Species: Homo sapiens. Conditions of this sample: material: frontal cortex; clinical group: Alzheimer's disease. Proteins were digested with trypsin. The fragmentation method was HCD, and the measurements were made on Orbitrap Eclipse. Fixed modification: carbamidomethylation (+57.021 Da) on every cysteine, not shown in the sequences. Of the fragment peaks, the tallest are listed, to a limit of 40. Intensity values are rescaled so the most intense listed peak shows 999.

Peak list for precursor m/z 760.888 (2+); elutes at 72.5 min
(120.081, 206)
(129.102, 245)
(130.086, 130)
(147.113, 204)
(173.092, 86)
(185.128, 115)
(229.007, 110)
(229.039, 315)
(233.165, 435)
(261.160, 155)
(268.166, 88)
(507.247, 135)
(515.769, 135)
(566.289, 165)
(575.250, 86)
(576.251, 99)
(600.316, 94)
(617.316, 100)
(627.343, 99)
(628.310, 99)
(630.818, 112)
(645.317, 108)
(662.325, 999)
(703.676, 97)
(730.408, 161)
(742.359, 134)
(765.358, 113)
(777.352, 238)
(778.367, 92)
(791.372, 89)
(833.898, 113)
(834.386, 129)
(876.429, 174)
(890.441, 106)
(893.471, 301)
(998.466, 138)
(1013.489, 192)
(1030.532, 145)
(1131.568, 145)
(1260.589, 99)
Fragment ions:
233.17	a2
893.47	y7
129.10	y1-H2O
120.08	Imm-F
147.11	y1
566.29	y9++
730.41	y6
261.16	b2
1030.53	y8
1131.57	y9
515.77	y8++
130.09	y1-NH3
630.82	y10++
617.32	y5
628.31	b5
600.32	a5
791.37	b6
Suggested sequence: FIETHYLNEQVK
Estimated confidence: very high
Other candidates: none close
Mods: none; Elemental formula: C70H105N17O21; Matched intensity: 43%; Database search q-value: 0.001; Protein match: Ferritin heavy chain (FTH1, P02794); Protein positions: 133-144; Protein's organism: Homo sapiens; Observed mass: 1519.761 Da